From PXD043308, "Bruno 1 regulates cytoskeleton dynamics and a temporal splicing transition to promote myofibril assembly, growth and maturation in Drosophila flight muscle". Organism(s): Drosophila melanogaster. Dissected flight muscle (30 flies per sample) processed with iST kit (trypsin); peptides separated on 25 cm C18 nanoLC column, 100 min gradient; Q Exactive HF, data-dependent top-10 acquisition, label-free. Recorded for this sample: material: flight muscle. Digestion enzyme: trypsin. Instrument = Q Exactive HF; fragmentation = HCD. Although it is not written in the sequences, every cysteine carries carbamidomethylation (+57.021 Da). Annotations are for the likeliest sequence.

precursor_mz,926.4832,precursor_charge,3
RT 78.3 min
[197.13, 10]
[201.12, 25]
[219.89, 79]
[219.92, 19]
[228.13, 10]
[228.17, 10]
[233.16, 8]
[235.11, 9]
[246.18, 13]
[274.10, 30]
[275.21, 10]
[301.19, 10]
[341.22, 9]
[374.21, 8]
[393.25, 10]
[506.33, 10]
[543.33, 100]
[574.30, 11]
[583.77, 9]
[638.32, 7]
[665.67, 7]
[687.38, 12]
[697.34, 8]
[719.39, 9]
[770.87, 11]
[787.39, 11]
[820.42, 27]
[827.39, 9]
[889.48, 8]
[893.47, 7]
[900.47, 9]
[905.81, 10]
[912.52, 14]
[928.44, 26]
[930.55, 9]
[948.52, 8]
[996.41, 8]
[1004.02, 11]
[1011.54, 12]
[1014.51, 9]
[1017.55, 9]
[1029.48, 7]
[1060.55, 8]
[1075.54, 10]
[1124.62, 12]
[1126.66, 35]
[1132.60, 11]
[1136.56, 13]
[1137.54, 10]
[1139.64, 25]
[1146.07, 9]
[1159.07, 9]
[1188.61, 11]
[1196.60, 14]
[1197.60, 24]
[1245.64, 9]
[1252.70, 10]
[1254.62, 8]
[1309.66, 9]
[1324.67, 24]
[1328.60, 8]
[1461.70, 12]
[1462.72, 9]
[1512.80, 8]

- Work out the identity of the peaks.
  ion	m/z
y2 +VK	246.18
y3 +F	393.25
y3(2+)	197.13
y4 +L	506.33
y8	1011.54
y9 +L	1124.62
y12 +QM[Oxidation]L	1512.80
b2 +KV	228.17
b10	928.44
b11 +T	1029.48
b12(2+) +H	583.77
b14(2+) +VQ	697.34
b15(2+) +M[Oxidation]	770.87
b16(2+) +L	827.39
b21(2+)	1136.56

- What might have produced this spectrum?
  {"KVGLGGDGEDTHVQM[Oxidation]LLNLYDLFVK": "high, 90%"}

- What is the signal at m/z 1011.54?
  Identity of m/z 1011.54: y8 - the last 8 residues (NLYDLFVK), charge 1+.

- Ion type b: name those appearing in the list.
  b2, b10, b11, b12, b14, b15, b16 and b21.